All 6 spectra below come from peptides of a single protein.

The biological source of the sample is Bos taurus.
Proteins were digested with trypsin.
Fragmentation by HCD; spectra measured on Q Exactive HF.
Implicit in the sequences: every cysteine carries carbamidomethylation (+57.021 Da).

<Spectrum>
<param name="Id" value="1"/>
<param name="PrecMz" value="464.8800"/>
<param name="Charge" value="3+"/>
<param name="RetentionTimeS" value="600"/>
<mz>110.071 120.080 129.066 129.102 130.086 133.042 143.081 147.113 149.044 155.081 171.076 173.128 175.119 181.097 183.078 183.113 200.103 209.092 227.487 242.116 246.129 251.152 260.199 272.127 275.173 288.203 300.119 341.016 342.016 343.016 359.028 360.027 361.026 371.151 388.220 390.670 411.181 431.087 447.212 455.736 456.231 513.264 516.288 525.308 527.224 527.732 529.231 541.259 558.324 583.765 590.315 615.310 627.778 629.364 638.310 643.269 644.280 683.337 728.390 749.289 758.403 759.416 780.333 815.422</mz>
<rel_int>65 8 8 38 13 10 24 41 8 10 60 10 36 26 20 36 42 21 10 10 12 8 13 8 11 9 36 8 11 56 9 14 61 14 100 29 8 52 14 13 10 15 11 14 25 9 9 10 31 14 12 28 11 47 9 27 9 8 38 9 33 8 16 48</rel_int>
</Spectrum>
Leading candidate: EPLCLHNCHGR
Estimated confidence: 99%
Other possibilities: none
Fragment annotation: y(1) = 175.119, y(4) = 529.231, y(5) = 643.269, y(6) = 780.333, y(6) 2+ = 390.670, y(7) 2+ = 447.212, y(8) 2+ = 527.224, y(9) 2+ = 583.765, b(2)-H2O = 209.092, immonium H = 110.071, immonium C(cam) = 133.042

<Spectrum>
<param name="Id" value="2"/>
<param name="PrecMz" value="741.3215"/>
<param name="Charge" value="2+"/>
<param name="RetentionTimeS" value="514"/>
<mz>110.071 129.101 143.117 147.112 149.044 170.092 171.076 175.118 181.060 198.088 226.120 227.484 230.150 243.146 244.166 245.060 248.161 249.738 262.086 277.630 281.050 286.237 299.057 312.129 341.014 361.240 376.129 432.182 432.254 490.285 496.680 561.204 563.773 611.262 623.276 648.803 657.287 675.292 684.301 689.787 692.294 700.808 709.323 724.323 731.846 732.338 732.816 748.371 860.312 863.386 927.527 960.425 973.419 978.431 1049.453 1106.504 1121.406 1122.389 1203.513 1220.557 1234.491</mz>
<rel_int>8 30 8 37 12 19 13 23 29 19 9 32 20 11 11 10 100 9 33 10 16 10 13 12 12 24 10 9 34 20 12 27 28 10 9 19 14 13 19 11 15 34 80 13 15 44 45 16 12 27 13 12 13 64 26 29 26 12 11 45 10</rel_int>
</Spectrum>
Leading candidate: NM(+15.99)NKDDEEEITK
Estimated confidence: 99%
Other possibilities: none
Fragment annotation: y(1) = 147.112, y(2) = 248.161, y(3) = 361.240, y(4) = 490.285, y(6) = 748.371, y(7) = 863.386, y(8) = 978.431, y(9) = 1106.504, y(10) = 1220.557, y(11) 2+ = 684.301, b(2) = 262.086, b(3) = 376.129, b(8) 2+ = 496.680, b(9) = 1121.406, b(9) 2+ = 561.204, b(10) = 1234.491, y(1)-H2O = 129.101, y(2)-H2O = 230.150, y(8)-H2O = 960.425, y(11)-H2O 2+ = 675.292, b(2)-CH4SO = 198.088, b(2)-NH3 = 245.060, b(3)-CH4SO = 312.129, precursor-CH4SO 2+ = 709.323, precursor-NH3 2+ = 732.816, int NK = 243.146

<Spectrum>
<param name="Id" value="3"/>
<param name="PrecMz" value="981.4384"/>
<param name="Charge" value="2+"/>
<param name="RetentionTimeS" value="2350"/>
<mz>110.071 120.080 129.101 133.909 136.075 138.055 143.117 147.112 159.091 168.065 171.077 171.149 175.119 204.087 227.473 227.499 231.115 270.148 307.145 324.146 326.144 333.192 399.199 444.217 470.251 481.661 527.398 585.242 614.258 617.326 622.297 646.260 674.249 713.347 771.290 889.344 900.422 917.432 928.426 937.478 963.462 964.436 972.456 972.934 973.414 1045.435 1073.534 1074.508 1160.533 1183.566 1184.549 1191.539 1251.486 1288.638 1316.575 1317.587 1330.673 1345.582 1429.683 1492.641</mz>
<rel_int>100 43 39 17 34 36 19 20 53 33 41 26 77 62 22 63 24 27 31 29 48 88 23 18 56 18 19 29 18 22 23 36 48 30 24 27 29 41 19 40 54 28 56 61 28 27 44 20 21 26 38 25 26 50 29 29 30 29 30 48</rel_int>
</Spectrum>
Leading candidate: YGDNSHSQGVNWFHWK
Estimated confidence: 99%
Other possibilities: none
Fragment annotation: y(1) = 147.112, y(2) = 333.192, y(3) = 470.251, y(4) = 617.326, y(6) = 917.432, y(8) = 1073.534, y(10) = 1288.638, y(11) 2+ = 713.347, b(6) = 674.249, b(8) = 889.344, b(10) = 1045.435, b(12) = 1345.582, b(13) = 1492.641, y(1)-H2O = 129.101, y(6)-NH3 = 900.422, y(9)-NH3 = 1184.549, a(6) = 646.260, precursor-NH3 2+ = 972.934, int HW = 324.146, int QGVN = 399.199, immonium H = 110.071, immonium F = 120.080, immonium Y = 136.075, immonium W = 159.091

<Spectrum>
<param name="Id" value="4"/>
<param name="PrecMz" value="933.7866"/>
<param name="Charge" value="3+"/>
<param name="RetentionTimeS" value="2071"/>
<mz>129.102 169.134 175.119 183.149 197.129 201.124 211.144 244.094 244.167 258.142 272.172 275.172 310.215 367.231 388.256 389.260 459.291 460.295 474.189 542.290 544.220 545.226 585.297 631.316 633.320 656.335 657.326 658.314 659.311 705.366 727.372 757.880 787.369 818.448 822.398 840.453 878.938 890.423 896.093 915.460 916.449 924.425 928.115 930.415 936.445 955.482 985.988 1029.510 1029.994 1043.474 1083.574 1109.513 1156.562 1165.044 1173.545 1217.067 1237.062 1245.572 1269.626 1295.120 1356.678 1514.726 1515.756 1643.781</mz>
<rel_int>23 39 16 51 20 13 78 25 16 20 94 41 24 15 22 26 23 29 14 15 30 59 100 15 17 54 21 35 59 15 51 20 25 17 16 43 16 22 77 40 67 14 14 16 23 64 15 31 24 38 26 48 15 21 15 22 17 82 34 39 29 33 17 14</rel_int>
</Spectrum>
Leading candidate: LPVGSQCSVDLESASGEKDLAAPSEPR
Estimated confidence: 99%
Other possibilities: none
Fragment annotation: y(1) = 175.119, y(2) = 272.172, y(5) = 585.297, y(6) = 656.335, y(7) = 727.372, y(8) = 840.453, y(9) = 955.482, y(10) = 1083.574, y(10) 2+ = 542.290, y(12) = 1269.626, y(13) = 1356.678, y(15) = 1514.726, y(15) 2+ = 757.880, y(16) = 1643.781, y(16) 2+ = 822.398, y(17) 2+ = 878.938, y(18) 2+ = 936.445, y(19) 2+ = 985.988, y(20) 2+ = 1029.510, y(21) 2+ = 1109.513, y(22) 2+ = 1173.545, y(23) 2+ = 1217.067, y(24) 2+ = 1245.572, y(25) 2+ = 1295.120, y(26) 3+ = 896.093, b(2) = 211.144, b(3) = 310.215, b(4) = 367.231, b(10) = 1043.474, b(11) = 1156.562, y(14)-H2O 2+ = 705.366, y(22)-NH3 2+ = 1165.044, y(24)-NH3 2+ = 1237.062, a(2) = 183.149, precursor-NH3 3+ = 928.115, int PV-CO = 169.134, int PV = 197.129

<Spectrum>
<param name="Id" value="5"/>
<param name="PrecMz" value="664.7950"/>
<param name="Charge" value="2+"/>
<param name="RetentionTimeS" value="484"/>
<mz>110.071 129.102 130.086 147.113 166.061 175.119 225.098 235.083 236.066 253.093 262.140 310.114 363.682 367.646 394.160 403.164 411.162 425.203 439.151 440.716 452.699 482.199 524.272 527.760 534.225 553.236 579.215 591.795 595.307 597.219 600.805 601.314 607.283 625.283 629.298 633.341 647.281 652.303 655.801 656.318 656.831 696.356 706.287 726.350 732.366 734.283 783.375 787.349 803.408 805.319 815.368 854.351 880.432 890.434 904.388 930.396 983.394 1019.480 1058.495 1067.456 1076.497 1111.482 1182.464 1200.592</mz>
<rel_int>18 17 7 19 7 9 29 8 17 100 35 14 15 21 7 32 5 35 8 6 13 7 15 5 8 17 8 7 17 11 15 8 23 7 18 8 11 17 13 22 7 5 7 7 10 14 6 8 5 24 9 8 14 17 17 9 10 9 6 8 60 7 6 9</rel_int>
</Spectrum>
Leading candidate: DHGESAHAVYDK
Estimated confidence: 99%
Other possibilities: none
Fragment annotation: y(1) = 147.113, y(2) = 262.140, y(3) = 425.203, y(4) = 524.272, y(5) = 595.307, y(6) = 732.366, y(7) = 803.408, y(8) = 890.434, y(9) = 1019.480, y(10) = 1076.497, y(11) 2+ = 607.283, b(2) = 253.093, b(3) = 310.114, b(4) = 439.151, b(6) = 597.219, b(7) = 734.283, b(7) 2+ = 367.646, b(8) = 805.319, b(8) 2+ = 403.164, b(9) = 904.388, b(9) 2+ = 452.699, b(10) = 1067.456, b(10) 2+ = 534.225, b(11) = 1182.464, y(1)-H2O = 129.102, y(1)-NH3 = 130.086, y(10)-H2O = 1058.495, b(2)-H2O = 235.083, b(6)-H2O = 579.215, b(8)-H2O 2+ = 394.160, a(2) = 225.098, a(4) = 411.162, a(7) = 706.287, immonium H = 110.071

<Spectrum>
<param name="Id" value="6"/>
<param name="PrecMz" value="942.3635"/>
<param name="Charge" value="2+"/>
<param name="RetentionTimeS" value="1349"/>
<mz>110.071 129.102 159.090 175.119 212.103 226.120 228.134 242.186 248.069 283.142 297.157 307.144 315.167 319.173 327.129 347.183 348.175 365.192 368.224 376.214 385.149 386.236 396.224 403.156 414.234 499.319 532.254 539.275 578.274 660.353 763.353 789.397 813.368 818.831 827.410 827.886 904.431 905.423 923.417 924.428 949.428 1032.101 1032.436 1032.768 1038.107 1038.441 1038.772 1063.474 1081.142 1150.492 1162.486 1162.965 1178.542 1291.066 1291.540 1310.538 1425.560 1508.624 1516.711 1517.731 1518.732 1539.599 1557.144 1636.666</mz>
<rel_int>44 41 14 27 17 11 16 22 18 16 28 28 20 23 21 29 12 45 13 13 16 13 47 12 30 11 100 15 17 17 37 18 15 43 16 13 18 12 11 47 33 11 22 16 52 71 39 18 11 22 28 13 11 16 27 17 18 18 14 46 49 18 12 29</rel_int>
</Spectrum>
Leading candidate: SCPNDCSNWGQCVSGR
Estimated confidence: 99%
Other possibilities: none
Fragment annotation: y(1) = 175.119, y(3) = 319.173, y(5) = 578.274, y(7) = 763.353, y(8) = 949.428, y(9) = 1063.474, y(10) = 1150.492, y(11) = 1310.538, y(12) = 1425.560, y(13) = 1539.599, y(14) = 1636.666, y(14) 2+ = 818.831, b(2) = 248.069, int PND = 327.129, immonium W = 159.090

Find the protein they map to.
Tenascin (TNC, F1MRZ6).